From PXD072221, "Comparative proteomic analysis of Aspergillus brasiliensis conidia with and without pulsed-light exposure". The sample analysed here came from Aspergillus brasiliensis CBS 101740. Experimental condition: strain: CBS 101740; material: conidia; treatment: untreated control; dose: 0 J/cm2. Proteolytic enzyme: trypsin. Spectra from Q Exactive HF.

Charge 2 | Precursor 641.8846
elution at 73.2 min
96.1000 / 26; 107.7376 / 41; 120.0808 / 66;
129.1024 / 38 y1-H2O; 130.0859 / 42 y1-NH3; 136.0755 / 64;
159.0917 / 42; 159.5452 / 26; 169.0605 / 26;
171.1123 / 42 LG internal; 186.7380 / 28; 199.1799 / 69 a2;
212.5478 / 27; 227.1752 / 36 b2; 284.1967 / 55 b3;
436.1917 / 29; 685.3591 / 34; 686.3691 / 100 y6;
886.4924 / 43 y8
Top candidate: LLGITVPELEAK (0.90)
Formula: C59H103N13O18
Monoisotopic mass: 1281.7544 Da
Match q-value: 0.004
From protein: Galactokinase (ASPBRDRAFT_125845, A0A1L9UJQ8)
Taxon: Aspergillus brasiliensis
Observed mass: 1281.755 Da
Order taken from the database: T5-V6, P7-K12